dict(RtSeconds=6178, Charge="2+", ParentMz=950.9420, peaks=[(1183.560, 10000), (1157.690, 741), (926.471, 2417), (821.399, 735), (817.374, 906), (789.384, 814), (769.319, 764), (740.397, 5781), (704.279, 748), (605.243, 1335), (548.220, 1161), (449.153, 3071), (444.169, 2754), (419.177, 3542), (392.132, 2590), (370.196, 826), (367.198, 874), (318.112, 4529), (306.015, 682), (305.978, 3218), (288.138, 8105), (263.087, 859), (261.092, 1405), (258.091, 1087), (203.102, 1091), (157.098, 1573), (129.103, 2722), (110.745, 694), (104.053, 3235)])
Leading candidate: [Carbamyl]-IMMEGIPC[Carbamidomethyl]WPYIGYK
ID confidence: 90%
Modifications: carbamylation on the N-terminus and carbamidomethylation on C8; Formula: C88H129N19O22S3; Calculated monoisotopic mass: 1899.8722 Da; Error: -1.4 ppm; Bond coverage: 9 of 14; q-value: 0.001; Precursor neutral mass: 1899.869 Da; Order taken from the database: P7-C8, P10-I12, G13-K15
Peak assignments:
- 1183.560: y_9
- 288.138: b_2
- 740.397: y_6
- 318.112: int(MEG)
- 419.177: b_3
- 104.053: imm(M)
- 449.153: int(MMEG)
- 444.169: int(PC[Carbamidomethyl]W)
- 129.103: a_1
- 392.132: int(MME)
- 926.471: y_7
- 157.098: b_1
- 261.092: int(ME)
- 605.243: b_5
- 548.220: b_4
- 258.091: int(PC[Carbamidomethyl])
- 817.374: int(PC[Carbamidomethyl]WPYI)
- 367.198: y_3
- 263.087: int(MM)

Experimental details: Organism of origin: Clostridioides difficile 630. The sample: strain: 630; material: spores; extract: total spore proteins, urea 8 M. Enzymatic digestion was performed using trypsin. Fragmentation by HCD; spectra measured on Q Exactive HF.